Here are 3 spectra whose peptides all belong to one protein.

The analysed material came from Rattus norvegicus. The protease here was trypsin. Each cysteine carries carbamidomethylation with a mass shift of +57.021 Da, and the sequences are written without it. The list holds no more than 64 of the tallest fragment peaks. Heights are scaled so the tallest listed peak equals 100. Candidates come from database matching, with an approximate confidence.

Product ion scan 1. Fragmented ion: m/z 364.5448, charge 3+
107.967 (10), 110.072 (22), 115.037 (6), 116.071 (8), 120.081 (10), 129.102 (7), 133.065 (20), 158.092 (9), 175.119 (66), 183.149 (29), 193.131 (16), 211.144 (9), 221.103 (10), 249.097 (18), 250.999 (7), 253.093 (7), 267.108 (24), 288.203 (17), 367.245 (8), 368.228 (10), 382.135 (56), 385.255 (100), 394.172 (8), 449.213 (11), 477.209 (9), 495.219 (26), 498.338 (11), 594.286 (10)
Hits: {"EHDLVLPIR": "firm, 99%"}
Labelled peaks:
110.07	imm(H)
158.09	y1-NH3
175.12	y1
183.15	int. LP-CO
193.13	y3++
211.14	int. LP
249.10	b2-H2O
253.09	int. HD
267.11	b2
288.20	y2
367.25	y3-H2O
368.23	y3-NH3
382.14	b3
385.26	y3
477.21	b4-H2O
495.22	b4
498.34	y4
594.29	b5

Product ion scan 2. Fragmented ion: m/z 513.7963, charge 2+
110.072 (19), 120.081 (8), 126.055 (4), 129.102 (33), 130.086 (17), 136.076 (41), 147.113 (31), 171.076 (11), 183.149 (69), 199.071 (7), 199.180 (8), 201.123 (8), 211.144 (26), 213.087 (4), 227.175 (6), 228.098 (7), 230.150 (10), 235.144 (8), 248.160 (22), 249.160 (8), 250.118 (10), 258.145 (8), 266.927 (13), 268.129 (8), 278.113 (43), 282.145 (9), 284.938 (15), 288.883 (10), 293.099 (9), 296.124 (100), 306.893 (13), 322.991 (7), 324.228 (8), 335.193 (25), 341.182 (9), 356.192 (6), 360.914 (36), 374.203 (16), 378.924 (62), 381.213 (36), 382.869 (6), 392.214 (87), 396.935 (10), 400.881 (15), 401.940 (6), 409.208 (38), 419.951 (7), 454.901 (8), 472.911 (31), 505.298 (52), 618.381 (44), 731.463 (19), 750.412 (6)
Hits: {"(-17.03)-QSPLLIGSTK": "firm, 99%"}
Labelled peaks:
129.10	y1-H2O
130.09	y1-NH3
147.11	y1
171.08	a2
183.15	int. PL-CO
199.07	b2
199.18	int. LL-CO
211.14	int. PL
227.18	int. LL
230.15	y2-H2O
248.16	y2
258.15	int. IGS
268.13	a3
278.11	b3-H2O
296.12	b3
324.23	int. PLL
335.19	y3
374.20	y4-H2O
381.21	a4
392.21	y4
409.21	b4
505.30	y5
618.38	y6
731.46	y7

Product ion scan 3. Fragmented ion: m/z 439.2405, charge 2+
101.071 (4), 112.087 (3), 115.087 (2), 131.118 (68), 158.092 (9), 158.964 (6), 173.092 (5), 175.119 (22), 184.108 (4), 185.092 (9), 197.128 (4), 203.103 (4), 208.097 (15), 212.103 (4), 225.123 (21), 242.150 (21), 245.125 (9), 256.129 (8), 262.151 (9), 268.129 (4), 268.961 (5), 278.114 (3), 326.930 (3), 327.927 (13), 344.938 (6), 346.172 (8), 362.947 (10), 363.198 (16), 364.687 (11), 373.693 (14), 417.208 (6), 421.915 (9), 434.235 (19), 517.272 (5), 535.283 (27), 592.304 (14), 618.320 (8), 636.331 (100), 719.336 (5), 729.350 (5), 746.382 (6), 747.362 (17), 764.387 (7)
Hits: {"LQTTATSR": "firm, 99%"}
Labelled peaks:
101.07	imm(Q)
112.09	imm(R-NH3)
158.09	y1-NH3
173.09	int. TA
175.12	y1
185.09	int. TT-H2O
203.10	int. TT
225.12	b2-NH3
242.15	b2
245.13	y2-NH3
262.15	y2
346.17	y3-NH3
363.20	y3
373.69	y7-H2O++
417.21	y4-NH3
434.24	y4
517.27	y5-H2O
535.28	y5
618.32	y6-H2O
636.33	y6
746.38	y7-H2O
747.36	y7-NH3
764.39	y7

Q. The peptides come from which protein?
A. Fatty acid synthase (Fasn, P12785).